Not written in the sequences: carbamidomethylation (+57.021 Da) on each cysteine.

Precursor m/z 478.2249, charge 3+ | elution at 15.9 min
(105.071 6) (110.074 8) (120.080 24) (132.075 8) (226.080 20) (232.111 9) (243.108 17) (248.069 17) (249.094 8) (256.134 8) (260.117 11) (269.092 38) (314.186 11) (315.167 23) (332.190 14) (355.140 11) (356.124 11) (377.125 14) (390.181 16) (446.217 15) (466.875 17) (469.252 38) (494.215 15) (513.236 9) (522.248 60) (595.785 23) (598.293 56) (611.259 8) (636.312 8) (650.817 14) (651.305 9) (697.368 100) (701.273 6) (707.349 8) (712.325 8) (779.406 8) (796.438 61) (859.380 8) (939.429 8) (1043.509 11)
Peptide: NQFSCVVEHQGK (prob. 0.99)
PTMs: only the fixed ones
Formula: C60H93N19O20S
Bonds covered: 7 of 11
Observed mass: 1431.653 Da
Order not shown by the fragments: N1-Q2, S4-C5, Q10-K12
Marked peaks: 332.190: y3 +QGK | 469.252: y4 +H | 598.293: y5 +E | 697.368: y6 +V | 796.438: y7 +V | 1043.509: y9 +SC | 522.248: y9 2+ | 595.785: y10 2+ +F | 243.108: b2 +NQ | 390.181: b3 +F | 315.167: y3-NH3 | 779.406: y7-NH3 | 939.429: y8-NH3 | 513.236: y9-H2O 2+ | 650.817: y11-H2O 2+ | 651.305: y11-NH3 2+ | 226.080: b2-NH3 | 248.069: SC internal | 110.074: Imm-H | 120.080: Imm-F

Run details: The analysed material came from Cyprinus carpio. Mucus solubilized in urea/thiourea/CHAPS lysis buffer, sonicated; 1D SDS-PAGE, silver staining, in-gel trypsin digestion; nano-LC on a 25 cm PepMap C18 column, TripleTOF 5600+ with IDA library runs and SWATH quantification. Sample conditions: material: skin mucus; treatment: non-exposed control; group: non-exposed control. The protease used was trypsin. Mass spectrometer: TripleTOF 5600.